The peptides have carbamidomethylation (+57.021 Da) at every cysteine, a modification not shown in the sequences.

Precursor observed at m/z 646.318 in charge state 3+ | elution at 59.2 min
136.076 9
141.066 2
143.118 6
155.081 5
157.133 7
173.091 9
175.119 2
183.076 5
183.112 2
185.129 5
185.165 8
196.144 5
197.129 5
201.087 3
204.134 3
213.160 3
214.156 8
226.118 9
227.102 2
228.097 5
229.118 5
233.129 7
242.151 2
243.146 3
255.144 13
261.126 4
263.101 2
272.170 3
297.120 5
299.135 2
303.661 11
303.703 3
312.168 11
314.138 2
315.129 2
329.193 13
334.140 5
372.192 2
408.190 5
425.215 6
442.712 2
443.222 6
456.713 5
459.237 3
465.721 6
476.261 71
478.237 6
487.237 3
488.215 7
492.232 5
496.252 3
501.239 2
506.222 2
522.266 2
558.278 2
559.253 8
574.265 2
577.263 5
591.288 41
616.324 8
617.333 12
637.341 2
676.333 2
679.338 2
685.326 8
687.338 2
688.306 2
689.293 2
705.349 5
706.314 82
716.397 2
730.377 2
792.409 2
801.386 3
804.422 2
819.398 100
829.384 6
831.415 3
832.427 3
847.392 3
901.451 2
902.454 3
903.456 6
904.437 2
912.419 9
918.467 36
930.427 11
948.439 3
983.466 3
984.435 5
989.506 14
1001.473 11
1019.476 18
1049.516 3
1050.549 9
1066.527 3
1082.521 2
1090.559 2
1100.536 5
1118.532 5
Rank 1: EANKPYSGTAVIDDFGPR
Est. probability: 99%
Runners-up: n/a
Matched intensity: 71%
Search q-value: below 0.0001
Neutral mass: 1935.932 Da
Order not fixed by the main ion series: E1-A2, P5-G8
Peak identities: y7 = 819.398 | y6 = 706.314 | y4 = 476.261 | y5 = 591.288 | y8 = 918.467 | b10 = 1019.476 | y9 = 989.506 | y2-NH3 = 255.144 | y3 = 329.193 | b9-H2O = 930.427 | y3-NH3 = 312.168 | b10-H2O = 1001.473 | a2 = 173.091 | immonium Y = 136.076 | int. VI-CO = 185.165 | b12^2 = 616.324 | b6-H2O = 685.326 | b9-H2O^2 = 465.721 | b4-H2O = 425.215 | b8-H2O = 829.384 | b4 = 443.222 | b3-H2O = 297.120 | int. GP = 155.081 | b11-H2O = 1100.536 | int. PYSGTA = 577.263 | int. ID = 229.118 | b2-H2O = 183.076 | y7-H2O = 801.386 | b9 = 948.439 | int. NK = 243.146 | b2 = 201.087 | b8 = 847.392 | y4-NH3 = 459.237 | y2 = 272.170 | int. VI = 213.160 | y1 = 175.119 | y6-H2O = 688.306 | b10-H2O^2 = 501.239 | int. PYSGT = 506.222 | int. DF = 263.101 | y8-NH3 = 901.451 | y6-NH3 = 689.293 | y10 = 1090.559 | b3 = 315.129 | y5-NH3 = 574.265 | b5-H2O = 522.266

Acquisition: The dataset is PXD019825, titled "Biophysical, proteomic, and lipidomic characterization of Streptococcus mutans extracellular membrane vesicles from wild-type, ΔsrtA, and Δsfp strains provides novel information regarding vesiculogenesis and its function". The sample was taken from Streptococcus mutans serotype C. Sample details: material: cytoplasmic membrane; medium: Terleckyj defined medium; genotype: wild type. Protease for the digest: trypsin. MS instrument: Q Exactive HF.